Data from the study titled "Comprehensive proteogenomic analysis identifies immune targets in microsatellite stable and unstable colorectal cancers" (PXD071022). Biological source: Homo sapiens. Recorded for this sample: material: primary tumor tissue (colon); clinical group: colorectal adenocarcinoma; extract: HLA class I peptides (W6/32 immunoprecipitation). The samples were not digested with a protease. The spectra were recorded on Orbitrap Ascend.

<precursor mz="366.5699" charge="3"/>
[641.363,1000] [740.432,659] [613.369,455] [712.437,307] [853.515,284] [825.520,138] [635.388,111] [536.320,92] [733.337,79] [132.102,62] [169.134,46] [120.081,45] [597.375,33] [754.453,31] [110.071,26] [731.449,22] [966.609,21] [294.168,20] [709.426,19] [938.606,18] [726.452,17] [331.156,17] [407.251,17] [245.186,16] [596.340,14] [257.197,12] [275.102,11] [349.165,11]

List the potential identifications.
HRLPHVLLL, high, 98%

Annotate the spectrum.
ion	m/z
y1	132.102
y2	245.186
b2	294.168
b3	407.251
b5	641.363
b6	740.432
b7	853.515
a5	613.369
a6	712.437
a7	825.520
Imm-H	110.071

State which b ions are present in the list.
b2, b3, b5, b6 and b7.

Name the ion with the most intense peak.
The peak at m/z 641.363 belongs to b5, i.e. the first 5 residues (HRLPH), charge 1+.